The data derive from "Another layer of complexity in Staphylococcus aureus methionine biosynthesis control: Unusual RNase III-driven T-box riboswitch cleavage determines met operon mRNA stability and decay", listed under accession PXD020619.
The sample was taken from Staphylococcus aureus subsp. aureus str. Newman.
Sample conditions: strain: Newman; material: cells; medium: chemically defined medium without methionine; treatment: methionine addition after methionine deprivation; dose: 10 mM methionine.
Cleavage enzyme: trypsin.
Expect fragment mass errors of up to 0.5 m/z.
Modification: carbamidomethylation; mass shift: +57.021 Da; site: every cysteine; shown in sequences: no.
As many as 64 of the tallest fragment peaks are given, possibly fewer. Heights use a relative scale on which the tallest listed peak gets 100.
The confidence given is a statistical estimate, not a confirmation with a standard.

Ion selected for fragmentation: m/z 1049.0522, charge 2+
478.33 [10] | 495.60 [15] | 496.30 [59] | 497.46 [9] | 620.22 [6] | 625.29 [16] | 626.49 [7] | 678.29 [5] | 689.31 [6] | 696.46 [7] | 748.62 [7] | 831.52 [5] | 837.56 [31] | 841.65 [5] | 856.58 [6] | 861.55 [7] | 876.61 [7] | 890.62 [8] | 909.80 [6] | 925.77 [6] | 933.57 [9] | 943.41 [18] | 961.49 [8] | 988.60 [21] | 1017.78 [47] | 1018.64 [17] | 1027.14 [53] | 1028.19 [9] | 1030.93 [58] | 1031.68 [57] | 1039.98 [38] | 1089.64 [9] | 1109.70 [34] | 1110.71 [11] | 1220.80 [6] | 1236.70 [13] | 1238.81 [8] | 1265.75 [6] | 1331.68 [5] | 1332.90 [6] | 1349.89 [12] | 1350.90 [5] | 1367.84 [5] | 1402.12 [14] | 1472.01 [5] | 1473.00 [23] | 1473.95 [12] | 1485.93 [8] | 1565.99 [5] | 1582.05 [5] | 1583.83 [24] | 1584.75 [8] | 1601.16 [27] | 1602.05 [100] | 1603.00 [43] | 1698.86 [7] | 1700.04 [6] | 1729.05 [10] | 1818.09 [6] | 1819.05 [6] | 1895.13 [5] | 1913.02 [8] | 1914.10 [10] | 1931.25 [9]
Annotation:
- y6, 748.62
- y7, 861.55
- y9, 1109.70
- y10, 1238.81
- y10++, 620.22
- y11, 1402.12
- y12, 1473.00
- y13, 1602.05
- y15, 1818.09
- y15++, 909.80
- y16, 1931.25
- b4, 496.30
- b5, 625.29
- b6, 696.46
- b8, 988.60
- b9, 1089.64
- b10, 1236.70
- b11, 1349.89
- b12, 1485.93
- b14, 1729.05
- y10-H2O, 1220.80
- y13-H2O, 1583.83
- y14-H2O, 1698.86
- b4-H2O, 478.33
- b7-H2O, 841.65
- b11-H2O, 1331.68
- b11-NH3, 1332.90
- b13-H2O, 1582.05
- b16-H2O, 1895.13
- a7, 831.52
- parent-H2O++, 1039.98
- b4 13C, 497.46
- b5 13C, 626.49
- y9 13C, 1110.71
- b11 13C, 1350.90
- y12 13C, 1473.95
- y13-H2O 13C, 1584.75
- y13 13C, 1603.00
- y15 13C, 1819.05
Sequence: R[Label:13C(6)15N(4)]ITDEAYETFLK[Label:13C(6)15N(2)]NEIAR[Label:13C(6)15N(4)]
Certainty: 0.99
Runners-up: none
Mods: a heavy SILAC label on R1, a heavy SILAC label on K12 and a heavy SILAC label on R17
Chemical formula: C73[13C]18H145N15[15N]10O30
Calculated monoisotopic mass: 2096.0897 Da
Mass error: +0.1 ppm
Matched intensity: 58%
Bond coverage: 12 of 16
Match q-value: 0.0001
Neutral mass: 2096.090 Da